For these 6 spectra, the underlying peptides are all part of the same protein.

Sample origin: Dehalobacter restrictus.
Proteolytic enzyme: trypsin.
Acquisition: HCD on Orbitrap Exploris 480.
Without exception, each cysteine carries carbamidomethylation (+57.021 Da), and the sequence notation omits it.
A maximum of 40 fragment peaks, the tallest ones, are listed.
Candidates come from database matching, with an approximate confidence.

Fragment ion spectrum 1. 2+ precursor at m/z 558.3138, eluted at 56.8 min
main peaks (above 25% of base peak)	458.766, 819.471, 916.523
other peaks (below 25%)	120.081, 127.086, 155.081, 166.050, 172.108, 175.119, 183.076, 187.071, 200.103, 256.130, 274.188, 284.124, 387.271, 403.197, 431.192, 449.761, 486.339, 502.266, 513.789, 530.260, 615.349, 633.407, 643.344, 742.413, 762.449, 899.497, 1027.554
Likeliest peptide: AQPGEFVIVR (prob. 99%)
Fragment annotation: 175.119 -> y1 +R | 274.188 -> y2 +V | 387.271 -> y3 +I | 486.339 -> y4 +V | 633.407 -> y5 +F | 762.449 -> y6 +E | 819.471 -> y7 +G | 916.523 -> y8 +P | 458.766 -> y8++ | 200.103 -> b2 +AQ | 899.497 -> y8-NH3 | 449.761 -> y8-H2O++ | 1027.554 -> y9-NH3 | 513.789 -> y9-H2O++ | 183.076 -> b2-NH3 | 172.108 -> a2 | 127.086 -> int PG-CO | 155.081 -> int PG | 187.071 -> int GE | 284.124 -> int PGE | 431.192 -> int PGEF | 530.260 -> int PGEFV | 643.344 -> int PGEFVI | 120.081 -> immonium F

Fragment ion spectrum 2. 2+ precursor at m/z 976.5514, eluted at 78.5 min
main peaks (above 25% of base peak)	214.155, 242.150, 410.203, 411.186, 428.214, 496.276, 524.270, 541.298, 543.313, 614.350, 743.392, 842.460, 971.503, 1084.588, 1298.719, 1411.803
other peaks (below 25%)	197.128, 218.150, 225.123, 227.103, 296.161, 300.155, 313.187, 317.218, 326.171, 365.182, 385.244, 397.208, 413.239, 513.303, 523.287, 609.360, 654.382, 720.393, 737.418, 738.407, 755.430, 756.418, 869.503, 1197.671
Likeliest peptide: QLADIITLLEVEAPEVAK (prob. 99%)
Fragment annotation: 218.150 -> y2 +AK | 317.218 -> y3 +V | 543.313 -> y5 +PE | 614.350 -> y6 +A | 743.392 -> y7 +E | 842.460 -> y8 +V | 971.503 -> y9 +E | 1084.588 -> y10 +L | 1197.671 -> y11 +L | 1298.719 -> y12 +T | 1411.803 -> y13 +I | 242.150 -> b2 +QL | 313.187 -> b3 +A | 428.214 -> b4 +D | 541.298 -> b5 +I | 654.382 -> b6 +I | 755.430 -> b7 +T | 225.123 -> b2-NH3 | 296.161 -> b3-NH3 | 410.203 -> b4-H2O | 411.186 -> b4-NH3 | 523.287 -> b5-H2O | 524.270 -> b5-NH3 | 737.418 -> b7-H2O | 738.407 -> b7-NH3 | 214.155 -> a2 | 513.303 -> a5 | 227.103 -> int PE | 300.155 -> int LAD | 326.171 -> int PEV | 397.208 -> int VEAP | 413.239 -> int LADI

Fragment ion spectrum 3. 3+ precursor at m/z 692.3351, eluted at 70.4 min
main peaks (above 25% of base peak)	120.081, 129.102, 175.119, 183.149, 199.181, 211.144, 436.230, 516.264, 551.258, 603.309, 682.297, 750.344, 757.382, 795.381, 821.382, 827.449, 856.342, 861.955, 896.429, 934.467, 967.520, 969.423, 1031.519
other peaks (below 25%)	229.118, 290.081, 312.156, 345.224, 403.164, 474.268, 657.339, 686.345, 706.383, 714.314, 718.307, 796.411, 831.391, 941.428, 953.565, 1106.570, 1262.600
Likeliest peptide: [-17.0265]-QNEESERIPLTIMDFNR (prob. 99%)
Fragment annotation: 175.119 -> y1 +R | 436.230 -> y3 +FN | 551.258 -> y4 +D | 682.297 -> y5 +M | 795.381 -> y6 +I | 896.429 -> y7 +T | 1106.570 -> y9 +PL | 796.411 -> y13++ | 856.342 -> b7 | 969.423 -> b8 +I | 1262.600 -> b11-H2O | 941.428 -> a8 | 120.081 -> immonium F
Probably mixed in: VSIECELITPIAM[+15.9949]EEGLR (3+), giving 345.224 -> y3 | 474.268 -> y4 | 603.309 -> y5 | 718.307 -> b6 | 750.344 -> y6 | 821.382 -> y7 | 831.391 -> b7 | 934.467 -> y8 | 1031.519 -> y9

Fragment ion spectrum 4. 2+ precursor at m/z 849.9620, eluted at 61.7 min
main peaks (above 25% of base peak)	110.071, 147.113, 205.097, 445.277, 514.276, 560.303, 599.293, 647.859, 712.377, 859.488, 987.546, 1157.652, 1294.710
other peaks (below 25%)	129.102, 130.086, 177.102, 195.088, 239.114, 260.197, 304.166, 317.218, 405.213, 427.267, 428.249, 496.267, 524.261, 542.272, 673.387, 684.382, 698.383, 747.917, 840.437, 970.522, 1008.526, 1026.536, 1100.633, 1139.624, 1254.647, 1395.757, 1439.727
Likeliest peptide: GFVTHGIQSVLDQGIK (prob. 99%)
Fragment annotation: 147.113 -> y1 +K | 260.197 -> y2 +I | 317.218 -> y3 +G | 445.277 -> y4 +Q | 560.303 -> y5 +D | 673.387 -> y6 +L | 859.488 -> y8 +SV | 987.546 -> y9 +Q | 1100.633 -> y10 +I | 1157.652 -> y11 +G | 1294.710 -> y12 +H | 647.859 -> y12++ | 1395.757 -> y13 +T | 698.383 -> y13++ | 747.917 -> y14++ +V | 205.097 -> b2 +GF | 304.166 -> b3 +V | 405.213 -> b4 +T | 542.272 -> b5 +H | 599.293 -> b6 +G | 712.377 -> b7 +I | 840.437 -> b8 +Q | 1026.536 -> b10 +SV | 1139.624 -> b11 +L | 1254.647 -> b12 +D | 1439.727 -> b14 +QG | 129.102 -> y1-H2O | 130.086 -> y1-NH3 | 427.267 -> y4-H2O | 428.249 -> y4-NH3 | 970.522 -> y9-NH3 | 524.261 -> b5-H2O | 1008.526 -> b10-H2O | 177.102 -> a2 | 514.276 -> a5 | 684.382 -> a7 | 195.088 -> int HG | 239.114 -> int TH | 110.071 -> immonium H

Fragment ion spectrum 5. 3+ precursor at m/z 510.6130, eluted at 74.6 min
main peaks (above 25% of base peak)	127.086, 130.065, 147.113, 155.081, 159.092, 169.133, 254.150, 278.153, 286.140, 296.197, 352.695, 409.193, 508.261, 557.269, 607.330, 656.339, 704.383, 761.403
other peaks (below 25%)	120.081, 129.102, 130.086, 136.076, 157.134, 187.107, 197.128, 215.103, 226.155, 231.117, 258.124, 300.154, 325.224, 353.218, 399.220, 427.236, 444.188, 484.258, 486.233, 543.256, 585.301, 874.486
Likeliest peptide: VDAIWAIGPVVMMK (prob. 99%)
Fragment annotation: 147.113 -> y1 +K | 278.153 -> y2 +M | 409.193 -> y3 +M | 508.261 -> y4 +V | 607.330 -> y5 +V | 704.383 -> y6 +P | 352.695 -> y6++ | 761.403 -> y7 +G | 874.486 -> y8 +I | 215.103 -> b2 +VD | 286.140 -> b3 +A | 399.220 -> b4 +I | 585.301 -> b5 +W | 656.339 -> b6 +A | 129.102 -> y1-H2O | 130.086 -> y1-NH3 | 187.107 -> a2 | 127.086 -> int GP-CO | 155.081 -> int GP | 169.133 -> int PV-CO | 197.128 -> int PV | 231.117 -> int VM | 254.150 -> int GPV | 258.124 -> int WA | 296.197 -> int PVV | 300.154 -> int DAI | 353.218 -> int GPVV | 427.236 -> int PVVM | 486.233 -> int DAIW | 159.092 -> immonium W

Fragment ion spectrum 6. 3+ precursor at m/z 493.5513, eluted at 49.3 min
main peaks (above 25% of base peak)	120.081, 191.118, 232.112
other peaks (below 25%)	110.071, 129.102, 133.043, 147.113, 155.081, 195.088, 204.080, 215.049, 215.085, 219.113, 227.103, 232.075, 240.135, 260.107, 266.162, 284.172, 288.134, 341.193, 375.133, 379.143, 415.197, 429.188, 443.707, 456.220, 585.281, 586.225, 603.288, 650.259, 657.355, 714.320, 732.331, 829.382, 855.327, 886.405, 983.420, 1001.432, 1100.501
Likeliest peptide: FACVDGPEFDGHK (prob. 99%)
Fragment annotation: 147.113 -> y1 +K | 284.172 -> y2 +H | 341.193 -> y3 +G | 456.220 -> y4 +D | 603.288 -> y5 +F | 732.331 -> y6 +E | 829.382 -> y7 +P | 415.197 -> y7++ | 886.405 -> y8 +G | 443.707 -> y8++ | 1001.432 -> y9 +D | 1100.501 -> y10 +V | 219.113 -> b2 +FA | 379.143 -> b3 +C | 650.259 -> b6 +VDG | 129.102 -> y1-H2O | 266.162 -> y2-H2O | 585.281 -> y5-H2O | 714.320 -> y6-H2O | 983.420 -> y9-H2O | 191.118 -> a2 | 155.081 -> int GP | 195.088 -> int GH | 204.080 -> int AC-CO | 227.103 -> int PE | 232.075 -> int AC | 232.112 -> int CV-CO | 260.107 -> int CV | 375.133 -> int CVD | 110.071 -> immonium H | 120.081 -> immonium F | 133.043 -> immonium C(cam)

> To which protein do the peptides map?
Sulfide/dihydroorotate dehydrogenase-like FAD/NAD-binding protein (GQ588_06905, A0A857DI46).

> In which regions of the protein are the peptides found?
QLADIITLLEVEAPEVAK (9-26), AQPGEFVIVR (28-37), QNEESERIPLTIMDFNR (38-54), GFVTHGIQSVLDQGIK (165-180), VDAIWAIGPVVMMK (181-194), FACVDGPEFDGHK (235-247).

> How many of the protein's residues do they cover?
Covered: 88 of 280 residues = 31%.